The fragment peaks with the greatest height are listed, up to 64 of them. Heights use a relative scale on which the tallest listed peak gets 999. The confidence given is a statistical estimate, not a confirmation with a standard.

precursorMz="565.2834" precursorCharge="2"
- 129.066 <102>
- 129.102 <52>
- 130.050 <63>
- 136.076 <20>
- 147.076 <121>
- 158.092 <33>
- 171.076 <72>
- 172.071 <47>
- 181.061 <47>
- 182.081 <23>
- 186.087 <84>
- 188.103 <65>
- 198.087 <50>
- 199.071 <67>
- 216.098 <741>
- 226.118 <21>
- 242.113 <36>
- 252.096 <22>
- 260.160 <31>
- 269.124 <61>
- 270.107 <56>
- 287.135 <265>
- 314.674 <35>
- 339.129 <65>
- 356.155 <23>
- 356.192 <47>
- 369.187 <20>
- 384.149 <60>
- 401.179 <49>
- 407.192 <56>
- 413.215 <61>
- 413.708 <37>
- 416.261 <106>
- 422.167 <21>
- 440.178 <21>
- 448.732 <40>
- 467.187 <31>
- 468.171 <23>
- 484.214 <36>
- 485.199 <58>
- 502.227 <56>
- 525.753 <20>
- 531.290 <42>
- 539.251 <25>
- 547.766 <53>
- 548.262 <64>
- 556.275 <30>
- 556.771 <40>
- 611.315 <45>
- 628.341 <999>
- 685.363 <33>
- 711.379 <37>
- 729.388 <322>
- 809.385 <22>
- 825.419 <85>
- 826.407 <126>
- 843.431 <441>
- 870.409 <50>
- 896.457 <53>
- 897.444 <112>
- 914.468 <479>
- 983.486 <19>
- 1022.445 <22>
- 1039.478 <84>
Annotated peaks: {"147.076": "y1+ +Q", "260.160": "y2+ +L", "416.261": "y3+ +R", "531.290": "y4+ +D", "628.341": "y5+ +P", "314.674": "y5++", "729.388": "y6+ +T", "843.431": "y7+ +N", "914.468": "y8+ +A", "216.098": "b2+ +TN", "287.135": "b3+ +A", "401.179": "b4+ +N", "502.227": "b5+ +T", "870.409": "b8+ +PDR", "983.486": "b9+ +L", "129.066": "y1-H2O+", "130.050": "y1-NH3+", "611.315": "y5-NH3+", "711.379": "y6-H2O+", "356.192": "y6-H2O++", "825.419": "y7-H2O+", "826.407": "y7-NH3+", "413.215": "y7-H2O++", "413.708": "y7-NH3++", "896.457": "y8-H2O+", "897.444": "y8-NH3+", "448.732": "y8-H2O++", "198.087": "b2-H2O+", "199.071": "b2-NH3+", "269.124": "b3-H2O+", "270.107": "b3-NH3+", "384.149": "b4-NH3+", "484.214": "b5-H2O+", "485.199": "b5-NH3+", "188.103": "a2+", "556.275": "precursor-H2O++", "556.771": "precursor-NH3++", "158.092": "NA-CO internal", "186.087": "NA internal", "369.187": "PDR internal"}
Best match: TNANTPDRLQ
ID confidence: very strong
Mods: none
Formula: C45H76N16O18
Intensity explained: 85%
Backbone bonds with an ion: 8 of 9
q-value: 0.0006
Measured neutral mass: 1128.552 Da
Specificity: one end was not made by the enzyme
Stretches of unproven order: T1-N2

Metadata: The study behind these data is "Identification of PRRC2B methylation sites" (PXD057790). Sample source (organism): Homo sapiens. Experimental condition: strain: HEK 293T; extract: chymotrypsin digest. Enzyme used for proteolysis: chymotrypsin. Instrument used: Q Exactive. Fragmentation used: HCD.